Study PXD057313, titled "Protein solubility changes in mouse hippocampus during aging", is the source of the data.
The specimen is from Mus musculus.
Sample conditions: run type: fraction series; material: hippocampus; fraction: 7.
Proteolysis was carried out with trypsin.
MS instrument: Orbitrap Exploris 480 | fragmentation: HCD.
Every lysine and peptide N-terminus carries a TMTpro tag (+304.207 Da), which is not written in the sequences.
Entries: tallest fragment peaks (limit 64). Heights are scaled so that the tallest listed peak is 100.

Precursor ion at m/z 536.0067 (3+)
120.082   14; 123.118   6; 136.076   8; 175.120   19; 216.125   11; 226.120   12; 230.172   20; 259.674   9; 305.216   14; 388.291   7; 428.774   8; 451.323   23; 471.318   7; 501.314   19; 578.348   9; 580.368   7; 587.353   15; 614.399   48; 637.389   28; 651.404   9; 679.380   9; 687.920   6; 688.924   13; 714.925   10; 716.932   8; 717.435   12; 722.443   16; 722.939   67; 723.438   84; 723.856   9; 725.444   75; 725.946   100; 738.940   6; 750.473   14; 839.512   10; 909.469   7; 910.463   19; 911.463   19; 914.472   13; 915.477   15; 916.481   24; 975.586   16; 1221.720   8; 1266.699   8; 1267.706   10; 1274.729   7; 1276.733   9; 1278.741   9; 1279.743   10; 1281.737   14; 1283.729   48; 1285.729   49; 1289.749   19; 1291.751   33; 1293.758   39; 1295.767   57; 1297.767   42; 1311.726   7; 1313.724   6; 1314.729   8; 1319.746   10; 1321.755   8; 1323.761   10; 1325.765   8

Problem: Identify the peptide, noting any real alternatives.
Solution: GRLPQLGEK
Match confidence: 0.99

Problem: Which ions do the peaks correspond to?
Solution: b3-NH3 at 614.40 | y3 at 637.39 | y1 at 451.32 | b2-NH3 at 501.31 | y6 at 975.59 | y4 at 750.47 | whole tag at 305.22 | b5-NH3 at 839.51 | b8^2 at 578.35 | b2^2 at 259.67 | b5^2 at 428.77 | y2 at 580.37

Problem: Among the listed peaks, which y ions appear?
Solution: y1, y2, y3, y4 and y6.

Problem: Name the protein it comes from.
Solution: Cell cycle and apoptosis regulator protein 2 (Ccar2, Q8VDP4), residues 85 to 93.

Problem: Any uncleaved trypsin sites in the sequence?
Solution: The count is 1, after R2.